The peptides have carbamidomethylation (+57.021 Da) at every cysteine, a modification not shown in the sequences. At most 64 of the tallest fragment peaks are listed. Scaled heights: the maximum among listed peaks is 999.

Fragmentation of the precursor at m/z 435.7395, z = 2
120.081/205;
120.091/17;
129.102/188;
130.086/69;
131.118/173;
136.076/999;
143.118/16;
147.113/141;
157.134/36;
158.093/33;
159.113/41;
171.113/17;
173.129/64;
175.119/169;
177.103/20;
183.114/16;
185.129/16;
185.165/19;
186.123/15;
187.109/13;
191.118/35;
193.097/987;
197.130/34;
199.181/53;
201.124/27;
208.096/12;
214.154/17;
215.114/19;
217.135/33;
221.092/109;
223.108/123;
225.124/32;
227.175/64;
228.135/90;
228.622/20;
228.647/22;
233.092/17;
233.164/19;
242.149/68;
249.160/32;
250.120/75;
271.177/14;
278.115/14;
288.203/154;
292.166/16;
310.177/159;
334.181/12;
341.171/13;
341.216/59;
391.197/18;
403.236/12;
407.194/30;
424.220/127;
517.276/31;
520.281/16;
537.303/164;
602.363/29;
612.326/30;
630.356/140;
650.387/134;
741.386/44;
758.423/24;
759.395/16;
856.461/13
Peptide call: GYILNYK, 0.99
Mods: none
Share of listed intensity explained: 65%
Residues the ladder does not order: G1-Y2
Fragment annotation: 136.08 = imm. Y, 193.10 = a2, 129.10 = y1-18, 537.30 = y4, 310.18 = y2, 147.11 = y1, 650.39 = y5, 424.22 = y3, 221.09 = b2, 228.14 = int LN, 250.12 = int NY-28, 130.09 = y1-17, 227.18 = int IL, 341.22 = int ILN, 199.18 = int IL-28, 407.19 = y3-17, 391.20 = int LNY, 520.28 = y4-17, 292.17 = y2-18, 278.12 = int NY

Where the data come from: Digested with trypsin. Instrument = Q Exactive HF; fragmentation = HCD.